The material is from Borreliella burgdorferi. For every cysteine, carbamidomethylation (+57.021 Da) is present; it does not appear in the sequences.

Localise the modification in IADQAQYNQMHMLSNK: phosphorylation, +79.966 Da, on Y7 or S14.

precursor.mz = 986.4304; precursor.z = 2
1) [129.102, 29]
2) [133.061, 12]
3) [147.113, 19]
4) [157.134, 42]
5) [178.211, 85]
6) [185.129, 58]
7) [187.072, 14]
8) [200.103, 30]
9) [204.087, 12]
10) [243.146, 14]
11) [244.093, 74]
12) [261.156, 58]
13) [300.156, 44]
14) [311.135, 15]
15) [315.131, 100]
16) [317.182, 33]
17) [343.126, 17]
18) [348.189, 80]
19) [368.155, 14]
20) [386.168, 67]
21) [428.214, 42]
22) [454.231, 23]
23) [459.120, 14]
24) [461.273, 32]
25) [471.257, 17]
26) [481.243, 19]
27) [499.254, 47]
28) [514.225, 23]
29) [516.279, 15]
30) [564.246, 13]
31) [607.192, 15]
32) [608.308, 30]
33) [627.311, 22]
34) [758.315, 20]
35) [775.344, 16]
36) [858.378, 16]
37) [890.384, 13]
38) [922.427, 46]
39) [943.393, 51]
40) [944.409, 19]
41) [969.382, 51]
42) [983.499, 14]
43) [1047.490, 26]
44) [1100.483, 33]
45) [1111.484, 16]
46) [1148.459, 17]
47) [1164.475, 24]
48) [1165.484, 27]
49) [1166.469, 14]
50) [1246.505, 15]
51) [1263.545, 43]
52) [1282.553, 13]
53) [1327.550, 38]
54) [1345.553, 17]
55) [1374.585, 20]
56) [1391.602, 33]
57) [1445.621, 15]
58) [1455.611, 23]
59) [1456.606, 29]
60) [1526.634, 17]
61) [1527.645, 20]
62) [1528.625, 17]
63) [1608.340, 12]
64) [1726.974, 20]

The modification is on Y7: IADQAQY[Phospho]NQMHMLSNK. Modification at Y7 explains y3 at 348.189 and y4 at 461.273; modification at S14 does not.

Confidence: 98%
Peaks accounted for: y1-H2O at 129.10, y1 at 147.11, a2 at 157.13, b2 at 185.13, y2-H2O at 243.15, y2 at 261.16, b3 at 300.16, internal ADQ at 315.13, y3 at 348.19, internal ADQA at 386.17, b4 at 428.21, y4 at 461.27, a5 at 471.26, b5-H2O at 481.24, b5 at 499.25, b6 at 627.31, y10 at 1345.55, y12-H2O at 1526.63, y12-H2O iso1 at 1527.65, y12-H2O iso2 at 1528.63